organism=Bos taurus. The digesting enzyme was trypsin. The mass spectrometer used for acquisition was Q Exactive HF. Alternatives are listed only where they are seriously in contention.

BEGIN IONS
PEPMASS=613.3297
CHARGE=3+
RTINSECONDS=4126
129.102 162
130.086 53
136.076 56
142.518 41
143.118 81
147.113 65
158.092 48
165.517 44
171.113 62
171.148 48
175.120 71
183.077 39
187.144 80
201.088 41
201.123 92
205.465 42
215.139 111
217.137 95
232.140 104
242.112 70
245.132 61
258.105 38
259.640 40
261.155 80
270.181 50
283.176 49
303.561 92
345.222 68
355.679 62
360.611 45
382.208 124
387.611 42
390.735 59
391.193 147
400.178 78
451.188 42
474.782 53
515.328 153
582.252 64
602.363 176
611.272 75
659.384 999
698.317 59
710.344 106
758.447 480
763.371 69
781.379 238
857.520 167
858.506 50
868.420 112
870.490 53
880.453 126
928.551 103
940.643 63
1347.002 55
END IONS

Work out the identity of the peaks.
143.118: internal VA-CO | 158.092: y1-NH3 | 171.113: internal VA | 175.120: y1 | 183.077: b2-H2O | 201.088: b2 | 232.140: y2 | 242.112: internal SPG | 270.181: internal VAV | 345.222: y3 | 382.208: internal PGGVA | 515.328: y5 | 582.252: b7-H2O | 602.363: y6 | 659.384: y7 | 758.447: y8 | 857.520: y9 | 928.551: y10

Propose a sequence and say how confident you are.
[Acetyl]-ASPGSSAPGGVAVVGSGLIGR 99%

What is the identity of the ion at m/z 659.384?
You are looking at y7 at m/z 659.384, which corresponds to the last 7 residues (GSGLIGR), charge 1+.